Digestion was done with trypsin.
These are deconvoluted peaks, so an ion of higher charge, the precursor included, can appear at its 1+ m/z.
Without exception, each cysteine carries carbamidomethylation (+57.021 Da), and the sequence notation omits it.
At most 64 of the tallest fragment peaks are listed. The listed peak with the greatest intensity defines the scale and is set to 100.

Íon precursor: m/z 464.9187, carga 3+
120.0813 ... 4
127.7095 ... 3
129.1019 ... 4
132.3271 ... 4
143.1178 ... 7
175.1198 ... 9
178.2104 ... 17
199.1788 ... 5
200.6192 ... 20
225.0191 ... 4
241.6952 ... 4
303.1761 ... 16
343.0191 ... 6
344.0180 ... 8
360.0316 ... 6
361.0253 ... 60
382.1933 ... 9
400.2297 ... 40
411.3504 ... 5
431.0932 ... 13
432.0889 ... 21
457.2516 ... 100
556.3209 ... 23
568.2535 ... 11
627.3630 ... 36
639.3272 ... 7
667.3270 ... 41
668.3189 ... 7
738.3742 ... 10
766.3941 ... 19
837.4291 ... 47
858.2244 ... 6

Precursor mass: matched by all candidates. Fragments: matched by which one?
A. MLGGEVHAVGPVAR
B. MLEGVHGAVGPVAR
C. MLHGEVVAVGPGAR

MLHGEVVAVGPGAR, choice C. b and y ions matched: 1 for A, 2 for B and 12 for C.

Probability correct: 0.99
Ions assigned:
457.2516 → y5
837.4291 → b8
667.3270 → b6
400.2297 → y4
627.3630 → y7
556.3209 → y6
200.6192 → y4^2
766.3941 → b7
303.1761 → y3
568.2535 → b5
382.1933 → b3
175.1198 → y1
639.3272 → a6